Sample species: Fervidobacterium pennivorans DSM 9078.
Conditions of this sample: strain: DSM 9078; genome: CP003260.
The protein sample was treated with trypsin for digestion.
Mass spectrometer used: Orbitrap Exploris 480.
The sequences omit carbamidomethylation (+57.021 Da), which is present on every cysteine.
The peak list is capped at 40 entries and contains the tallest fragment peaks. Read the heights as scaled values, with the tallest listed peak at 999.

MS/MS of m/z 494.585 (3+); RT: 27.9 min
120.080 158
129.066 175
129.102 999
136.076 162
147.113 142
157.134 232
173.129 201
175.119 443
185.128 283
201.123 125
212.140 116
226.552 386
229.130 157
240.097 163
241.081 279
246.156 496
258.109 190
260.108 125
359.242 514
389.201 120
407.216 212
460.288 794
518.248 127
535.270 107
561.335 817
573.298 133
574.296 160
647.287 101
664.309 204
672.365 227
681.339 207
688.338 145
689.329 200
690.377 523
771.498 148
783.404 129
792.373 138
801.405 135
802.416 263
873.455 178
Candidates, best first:
#1 KFMQEQETTIAR (secure)
Mods: none
Calculated mass: 1480.7344 Da
Bond coverage: 9 of 11
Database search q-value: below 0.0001
Source protein: DUF3798 domain-containing protein (Ferpe_1690, H9UE05)
Residues: 61-72
Protein's organism: Fervidobacterium pennivorans
Annotation:
120.080	Imm-F
157.134	internal IA-CO
175.119	y1
185.128	internal IA
229.130	y2-NH3
240.097	internal QE-H2O
246.156	y2
258.109	internal QE
260.108	internal MQ
359.242	y3
389.201	b3-H2O
407.216	b3
460.288	y4
518.248	b4-NH3
535.270	b4
561.335	y5
647.287	b5-NH3
664.309	b5
672.365	y6-H2O
690.377	y6
792.373	b6
801.405	y7-NH3